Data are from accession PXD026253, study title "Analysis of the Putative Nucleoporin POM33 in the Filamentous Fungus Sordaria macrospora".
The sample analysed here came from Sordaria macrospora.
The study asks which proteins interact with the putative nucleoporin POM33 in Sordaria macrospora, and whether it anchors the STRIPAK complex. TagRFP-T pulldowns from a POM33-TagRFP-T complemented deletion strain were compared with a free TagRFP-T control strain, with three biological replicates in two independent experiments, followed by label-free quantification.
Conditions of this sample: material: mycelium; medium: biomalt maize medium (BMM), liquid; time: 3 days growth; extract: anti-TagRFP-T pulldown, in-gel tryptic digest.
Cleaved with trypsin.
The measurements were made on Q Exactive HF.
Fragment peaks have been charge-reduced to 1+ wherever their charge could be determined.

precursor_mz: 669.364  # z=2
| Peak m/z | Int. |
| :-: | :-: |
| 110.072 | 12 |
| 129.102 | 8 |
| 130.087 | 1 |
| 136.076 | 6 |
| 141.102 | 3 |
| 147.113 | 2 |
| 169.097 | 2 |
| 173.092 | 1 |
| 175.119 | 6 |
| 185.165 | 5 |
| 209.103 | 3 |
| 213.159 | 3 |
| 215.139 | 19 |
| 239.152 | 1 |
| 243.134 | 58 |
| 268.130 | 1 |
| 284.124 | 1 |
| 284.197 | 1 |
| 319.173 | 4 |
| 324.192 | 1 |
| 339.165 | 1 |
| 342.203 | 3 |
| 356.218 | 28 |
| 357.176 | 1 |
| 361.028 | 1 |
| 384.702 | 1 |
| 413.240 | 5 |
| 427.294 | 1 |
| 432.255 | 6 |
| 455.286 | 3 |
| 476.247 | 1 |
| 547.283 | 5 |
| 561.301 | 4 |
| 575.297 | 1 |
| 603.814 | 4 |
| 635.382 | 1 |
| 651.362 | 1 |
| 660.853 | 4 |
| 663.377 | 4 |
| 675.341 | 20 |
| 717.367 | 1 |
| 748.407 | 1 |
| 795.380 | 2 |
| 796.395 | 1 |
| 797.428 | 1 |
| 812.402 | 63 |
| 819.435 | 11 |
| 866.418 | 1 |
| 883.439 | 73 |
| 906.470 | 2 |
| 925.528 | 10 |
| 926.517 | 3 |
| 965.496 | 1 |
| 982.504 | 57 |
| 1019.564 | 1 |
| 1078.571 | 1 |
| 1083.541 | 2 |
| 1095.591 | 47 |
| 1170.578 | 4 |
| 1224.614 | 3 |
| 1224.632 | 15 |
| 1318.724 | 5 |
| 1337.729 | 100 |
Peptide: IEIVAHNELSGR
ID confidence: 99%
Mods: none
Molecular formula: C57H96N18O19
Calculated mass: 1336.7099 Da
Explained intensity: 71%
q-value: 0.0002
Protein match: 60S ribosomal protein L22 (SMACR_06549, A0A8S8ZXL2)
Location: 69-80
Order not fixed by the main ion series: S10-G11
Peaks accounted for: [(110.072, "Imm-H"), (175.119, "y(1)"), (185.165, "int. IV-28"), (209.103, "int. AH"), (213.159, "int. IV"), (215.139, "a(2)"), (243.134, "b(2)"), (284.197, "int. IVA"), (319.173, "y(3)"), (324.192, "int. EIV-18"), (339.165, "int. NEL-18"), (342.203, "int. EIV"), (356.218, "b(3)"), (357.176, "int. NEL"), (413.240, "int. EIVA"), (427.294, "a(4)"), (432.255, "y(4)"), (455.286, "b(4)"), (561.301, "y(5)"), (603.814, "y(11)-18^2"), (660.853, "precursor-17^2"), (663.377, "b(6)"), (675.341, "y(6)"), (795.380, "y(7)-17"), (812.402, "y(7)"), (866.418, "y(8)-17"), (883.439, "y(8)"), (906.470, "b(8)"), (982.504, "y(9)"), (1078.571, "y(10)-17"), (1095.591, "y(10)"), (1224.632, "y(11)")]